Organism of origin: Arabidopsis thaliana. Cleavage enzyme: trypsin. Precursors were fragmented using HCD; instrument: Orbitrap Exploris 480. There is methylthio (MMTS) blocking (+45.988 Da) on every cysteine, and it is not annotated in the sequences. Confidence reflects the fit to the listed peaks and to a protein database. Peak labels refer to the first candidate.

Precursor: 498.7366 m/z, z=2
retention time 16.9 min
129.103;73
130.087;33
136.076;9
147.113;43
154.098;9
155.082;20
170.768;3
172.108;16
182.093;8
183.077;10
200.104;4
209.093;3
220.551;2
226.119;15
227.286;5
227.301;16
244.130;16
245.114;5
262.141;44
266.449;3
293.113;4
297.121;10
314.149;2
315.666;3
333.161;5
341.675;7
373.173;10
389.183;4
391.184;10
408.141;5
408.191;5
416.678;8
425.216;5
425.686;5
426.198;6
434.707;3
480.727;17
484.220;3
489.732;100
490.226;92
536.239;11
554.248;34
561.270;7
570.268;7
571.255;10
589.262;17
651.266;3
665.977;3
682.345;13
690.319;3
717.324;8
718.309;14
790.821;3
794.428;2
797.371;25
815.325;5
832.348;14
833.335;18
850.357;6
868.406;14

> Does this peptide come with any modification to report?
Modifications to report: none.

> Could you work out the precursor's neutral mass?
Taking the proton mass 1.00728 off the m/z and then multiplying by 2 gives 995.459 Da.

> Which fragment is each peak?
147.113 y1 +K, 262.141 y2 +D, 391.184 y3 +E, 554.248 y4 +Y, 682.345 y5 +K, 341.675 y5++, 797.371 y6 +D, 868.406 y7 +A, 434.707 y7++, 200.104 b2 +QA, 850.357 b7, 425.686 b7++, 129.103 y1-H2O, 130.087 y1-NH3, 244.130 y2-H2O, 245.114 y2-NH3, 373.173 y3-H2O, 536.239 y4-H2O, 333.161 y5-NH3++, 182.093 b2-H2O, 183.077 b2-NH3, 297.121 b3-H2O, 425.216 b4-H2O, 426.198 b4-NH3, 589.262 b5-NH3, 717.324 b6-H2O, 718.309 b6-NH3, 832.348 b7-H2O, 833.335 b7-NH3, 416.678 b7-H2O++, 172.108 a2, 489.732 parent-H2O++, 490.226 parent-NH3++, 293.113 internal YE, 408.141 internal YED, 136.076 Imm-Y

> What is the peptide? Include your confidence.
- QADKYEDK, secure

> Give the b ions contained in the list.
b2 and b7.